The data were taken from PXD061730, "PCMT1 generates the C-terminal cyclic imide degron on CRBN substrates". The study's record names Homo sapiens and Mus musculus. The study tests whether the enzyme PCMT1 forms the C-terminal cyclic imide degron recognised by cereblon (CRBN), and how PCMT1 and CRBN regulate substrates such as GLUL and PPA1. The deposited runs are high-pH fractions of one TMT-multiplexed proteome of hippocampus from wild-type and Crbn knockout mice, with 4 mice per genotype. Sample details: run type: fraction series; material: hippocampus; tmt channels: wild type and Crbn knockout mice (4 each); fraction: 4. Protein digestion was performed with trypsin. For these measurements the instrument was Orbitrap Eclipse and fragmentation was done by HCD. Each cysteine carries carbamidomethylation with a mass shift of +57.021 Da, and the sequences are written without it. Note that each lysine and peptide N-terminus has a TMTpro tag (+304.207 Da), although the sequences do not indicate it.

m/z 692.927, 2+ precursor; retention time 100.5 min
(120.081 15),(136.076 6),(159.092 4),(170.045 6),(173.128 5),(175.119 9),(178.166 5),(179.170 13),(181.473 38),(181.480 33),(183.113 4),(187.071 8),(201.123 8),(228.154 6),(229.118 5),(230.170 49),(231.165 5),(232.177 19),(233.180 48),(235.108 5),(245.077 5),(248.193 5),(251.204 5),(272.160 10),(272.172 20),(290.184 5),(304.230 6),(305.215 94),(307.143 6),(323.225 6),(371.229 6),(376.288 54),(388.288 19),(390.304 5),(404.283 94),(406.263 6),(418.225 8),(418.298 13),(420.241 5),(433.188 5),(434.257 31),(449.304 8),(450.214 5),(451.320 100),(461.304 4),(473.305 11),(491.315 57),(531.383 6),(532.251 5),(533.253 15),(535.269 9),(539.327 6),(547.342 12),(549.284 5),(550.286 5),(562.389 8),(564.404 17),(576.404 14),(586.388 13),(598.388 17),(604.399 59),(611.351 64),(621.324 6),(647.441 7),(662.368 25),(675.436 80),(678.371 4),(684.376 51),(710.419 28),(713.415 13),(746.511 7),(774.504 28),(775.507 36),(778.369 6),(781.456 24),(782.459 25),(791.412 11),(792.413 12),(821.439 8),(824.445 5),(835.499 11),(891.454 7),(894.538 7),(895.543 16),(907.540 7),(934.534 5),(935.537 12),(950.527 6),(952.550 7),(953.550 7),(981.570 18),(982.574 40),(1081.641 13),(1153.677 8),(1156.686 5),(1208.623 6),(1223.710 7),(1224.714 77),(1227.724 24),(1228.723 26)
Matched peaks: y1+ = 451.32, y2+ = 611.35, y3+ = 710.42, y4+ = 781.46, y5+ = 894.54, y6+ = 981.57, b1+ = 404.28, b2+ = 491.32, b3+ = 604.40, b4+ = 675.44, b5+ = 774.50, b6+ = 934.53, b2-H2O+ = 473.31, b3-H2O+ = 586.39, a1+ = 376.29, a3+ = 576.40, a4+ = 647.44, a5+ = 746.51, SLA internal = 272.16, SLAV internal = 371.23, whole tag = 305.22
Best match: VSLAVCK
ID confidence: 99%
Molecular formula: C49[13C]14H111N11[15N]4O16S | Intensity explained: 43% | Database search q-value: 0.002 | Observed mass: 1383.839 Da | Stretches of unproven order: none